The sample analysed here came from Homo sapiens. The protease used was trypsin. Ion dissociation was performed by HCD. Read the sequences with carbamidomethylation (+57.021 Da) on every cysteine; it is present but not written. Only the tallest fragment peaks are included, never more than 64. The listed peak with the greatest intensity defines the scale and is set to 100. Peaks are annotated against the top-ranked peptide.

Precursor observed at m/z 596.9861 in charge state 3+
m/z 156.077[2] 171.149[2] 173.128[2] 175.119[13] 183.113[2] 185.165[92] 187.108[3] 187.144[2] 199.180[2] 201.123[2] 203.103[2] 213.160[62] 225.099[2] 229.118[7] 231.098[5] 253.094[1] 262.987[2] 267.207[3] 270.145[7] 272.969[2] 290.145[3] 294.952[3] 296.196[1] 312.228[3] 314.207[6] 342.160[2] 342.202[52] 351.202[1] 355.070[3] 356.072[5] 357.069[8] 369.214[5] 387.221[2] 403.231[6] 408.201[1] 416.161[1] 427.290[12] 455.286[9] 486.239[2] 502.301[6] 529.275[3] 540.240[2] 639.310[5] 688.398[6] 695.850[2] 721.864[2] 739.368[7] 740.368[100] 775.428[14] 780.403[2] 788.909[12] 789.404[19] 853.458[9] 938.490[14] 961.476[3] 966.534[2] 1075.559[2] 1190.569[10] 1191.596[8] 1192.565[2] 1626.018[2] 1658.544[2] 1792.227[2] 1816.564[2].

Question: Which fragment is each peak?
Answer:
ion	m/z
y1+ +R	175.119
y2+ +D	290.145
y3+ +I	403.231
y4+ +V	502.301
y6+ +SV	688.398
y7+ +S	775.428
y8+ +Y	938.490
y9+ +H	1075.559
y10+ +N(deam)	1190.569
y12++ +TV	695.850
y13++ +S	739.368
y14++ +V	788.909
b2+ +LV	213.160
b3+ +V	312.228
y9-H2O++	529.275
a2+	185.165
int TV-CO	173.128
int TV-H2O	183.113
int VS	187.108
int TV	201.123
int N(deam)H-CO	225.099
int ID	229.118
int N(deam)H	253.094
int VVST	387.221
y14++ isotope	789.404

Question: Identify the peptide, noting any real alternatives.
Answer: LVVSTVN(deam)HYSSVVIDR (prob. 0.99)

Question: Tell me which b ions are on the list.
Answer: b2 and b3.